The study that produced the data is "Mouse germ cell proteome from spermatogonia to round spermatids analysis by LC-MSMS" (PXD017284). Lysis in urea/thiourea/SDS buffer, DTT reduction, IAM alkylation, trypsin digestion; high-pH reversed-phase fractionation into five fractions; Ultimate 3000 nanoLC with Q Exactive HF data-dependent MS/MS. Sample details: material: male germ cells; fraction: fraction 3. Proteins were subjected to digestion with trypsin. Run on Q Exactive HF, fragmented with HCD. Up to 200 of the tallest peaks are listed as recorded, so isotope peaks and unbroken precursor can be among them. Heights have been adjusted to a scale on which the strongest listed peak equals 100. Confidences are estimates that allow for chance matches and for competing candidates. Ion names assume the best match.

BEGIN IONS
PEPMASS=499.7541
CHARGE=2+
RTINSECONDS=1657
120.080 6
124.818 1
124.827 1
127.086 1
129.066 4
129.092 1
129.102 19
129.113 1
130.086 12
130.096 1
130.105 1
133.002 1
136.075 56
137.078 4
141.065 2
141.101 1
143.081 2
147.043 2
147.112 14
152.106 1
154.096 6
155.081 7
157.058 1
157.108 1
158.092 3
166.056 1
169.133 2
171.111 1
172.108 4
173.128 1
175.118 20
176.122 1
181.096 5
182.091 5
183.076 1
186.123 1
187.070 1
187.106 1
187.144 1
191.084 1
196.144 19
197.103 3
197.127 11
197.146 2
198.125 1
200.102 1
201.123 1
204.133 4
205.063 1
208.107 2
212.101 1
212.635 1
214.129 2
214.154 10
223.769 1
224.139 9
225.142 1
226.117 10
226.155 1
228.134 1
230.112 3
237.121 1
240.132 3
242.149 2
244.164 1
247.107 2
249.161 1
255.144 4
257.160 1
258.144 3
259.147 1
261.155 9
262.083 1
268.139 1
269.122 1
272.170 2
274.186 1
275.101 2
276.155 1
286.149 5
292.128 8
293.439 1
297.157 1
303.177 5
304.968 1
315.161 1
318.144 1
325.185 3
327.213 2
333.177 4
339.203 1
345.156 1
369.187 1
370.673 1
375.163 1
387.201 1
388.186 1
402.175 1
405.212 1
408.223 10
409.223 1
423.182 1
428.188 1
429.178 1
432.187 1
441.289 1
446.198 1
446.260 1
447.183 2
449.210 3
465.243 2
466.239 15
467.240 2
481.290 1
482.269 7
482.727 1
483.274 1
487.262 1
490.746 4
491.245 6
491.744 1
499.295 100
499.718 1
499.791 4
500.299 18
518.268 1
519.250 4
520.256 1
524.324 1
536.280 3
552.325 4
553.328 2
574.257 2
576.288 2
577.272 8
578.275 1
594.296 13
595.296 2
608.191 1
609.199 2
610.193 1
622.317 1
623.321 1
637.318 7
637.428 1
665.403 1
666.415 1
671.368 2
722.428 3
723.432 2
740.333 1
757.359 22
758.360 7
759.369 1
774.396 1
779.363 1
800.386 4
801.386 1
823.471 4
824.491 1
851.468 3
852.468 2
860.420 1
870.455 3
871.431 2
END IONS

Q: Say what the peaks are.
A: 175.118 -> y1; 303.177 -> y2; 466.239 -> y3; 594.296 -> y4; 757.359 -> y5; 242.149 -> b2; 405.212 -> b3; 157.108 -> y1-18; 158.092 -> y1-17; 286.149 -> y2-17; 449.210 -> y3-17; 576.288 -> y4-18; 577.272 -> y4-17; 740.333 -> y5-17; 370.673 -> y5-17^2; 224.139 -> b2-18; 387.201 -> b3-18; 388.186 -> b3-17; 214.154 -> a2; 490.746 -> prec-18^2; 491.245 -> prec-17^2; 292.128 -> int. YQ; 129.113 -> Imm-R; 136.075 -> Imm-Y; 137.078 -> Imm-Y+i; 176.122 -> y1+i; 225.142 -> b2-18+i; 467.240 -> y3+i; 491.744 -> prec-17^2+i; 578.275 -> y4-17+i; 595.296 -> y4+i; 758.360 -> y5+i; 759.369 -> y5+2i

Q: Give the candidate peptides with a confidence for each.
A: QLYQYQR
ID confidence: almost certain
Other possibilities: n/a
Likely also present: GRLPQLGEK [z=2] - 147.112 -> y1; 214.129 -> b2; 276.155 -> y2; 327.213 -> b3; 333.177 -> y3; 446.260 -> y4; 552.325 -> b5; 665.403 -> b6; 671.368 -> y6; 722.428 -> b7; 851.468 -> b8